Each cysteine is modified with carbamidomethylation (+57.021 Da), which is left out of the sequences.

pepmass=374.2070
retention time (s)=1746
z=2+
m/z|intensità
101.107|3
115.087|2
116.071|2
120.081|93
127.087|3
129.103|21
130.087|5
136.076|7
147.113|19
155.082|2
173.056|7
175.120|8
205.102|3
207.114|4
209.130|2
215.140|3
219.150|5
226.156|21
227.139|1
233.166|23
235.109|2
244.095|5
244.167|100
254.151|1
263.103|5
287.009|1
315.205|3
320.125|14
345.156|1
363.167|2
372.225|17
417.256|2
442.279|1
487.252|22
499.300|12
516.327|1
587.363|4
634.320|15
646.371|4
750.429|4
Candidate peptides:
#1 LFDGAPK (confidence 0.99)
Formula: C35H54N8O10 | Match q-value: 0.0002 | Source protein: Flagellar filament outer layer protein FlaA (HMPREF9195_00015, A0AA87NS52) | Location: 77-83 | Neutral mass: 746.399 Da | Stretches of unproven order: none
Peak annotations: y(1) at 147.113, y(2) at 244.167, y(3) at 315.205, y(4) at 372.225, y(5) at 487.252, y(6) at 634.320, y(1)-18 at 129.103, y(1)-17 at 130.087, y(2)-18 at 226.156, y(2)-17 at 227.139, a(2) at 233.166, int(DG) at 173.056, int(FD-28) at 235.109, int(DGA) at 244.095, int(FD) at 263.103, int(FDG) at 320.125, immonium K at 101.107, immonium F at 120.081

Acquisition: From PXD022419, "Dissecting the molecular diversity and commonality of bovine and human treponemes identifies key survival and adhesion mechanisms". Recorded for this sample: material: cell pellet. Peptides were produced with trypsin as the protease. Spectra were acquired on Q Exactive.